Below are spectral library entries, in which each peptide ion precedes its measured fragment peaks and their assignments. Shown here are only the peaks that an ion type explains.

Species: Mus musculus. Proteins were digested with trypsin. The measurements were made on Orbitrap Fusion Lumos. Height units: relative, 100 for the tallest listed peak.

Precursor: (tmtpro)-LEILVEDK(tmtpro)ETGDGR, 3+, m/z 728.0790
158.092[17%] y1-NH3
175.118[46%] y1
215.114[10%] y2-NH3
232.140[100%] y2
305.214[80%] intact tag
390.303[22%] a1
418.298[73%] b1
519.345[21%] a2
533.793[11%] y7++
547.340[41%] b2
660.424[21%] b3
720.420[99%] internal K(tmtpro)ETG
773.507[27%] b4
872.575[13%] b5
976.045[14%] b12++
1116.641[10%] b7
1310.648[19%] y9
1522.795[11%] y11
Reliability: near certain, 99%

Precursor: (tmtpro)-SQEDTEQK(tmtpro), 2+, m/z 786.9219
258.108[7%] internal QE
305.214[64%] intact tag
364.251[20%] a1
392.246[51%] b1
451.319[72%] y1
492.309[16%] a2
502.293[6%] b2-H2O
520.304[30%] b2
561.368[6%] y2-H2O
562.351[16%] y2-NH3
579.378[41%] y2
621.352[16%] a3
649.347[36%] b3
690.410[7%] y3-H2O
708.420[21%] y3
764.373[100%] b4
777.917[5%] parent-H2O++
809.468[51%] y4
837.426[10%] a5
847.411[6%] b5-H2O
865.421[35%] b5
924.493[23%] y5
966.469[13%] a6
976.449[11%] b6-H2O
994.463[53%] b6
1035.525[5%] y6-H2O
1053.535[15%] y6
1094.526[9%] a7
1104.512[5%] b7-H2O
1122.521[31%] b7
1181.594[10%] y7
Reliability: near certain, 99%

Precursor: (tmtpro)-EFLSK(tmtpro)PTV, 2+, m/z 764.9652
120.080[12%] imm. F
219.134[4%] y2
305.214[85%] intact tag
316.186[9%] y3
406.262[20%] a1
434.256[100%] b1
548.336[5%] y7++
553.330[18%] a2
581.325[64%] b2
607.375[19%] b5++
666.414[20%] a3
694.408[69%] b3
748.487[16%] y4
753.445[8%] a4
780.495[5%] internal FLSK(tmtpro)
781.440[37%] b4
835.519[17%] y5
948.603[6%] y6
1095.670[5%] y7
Reliability: near certain, 99%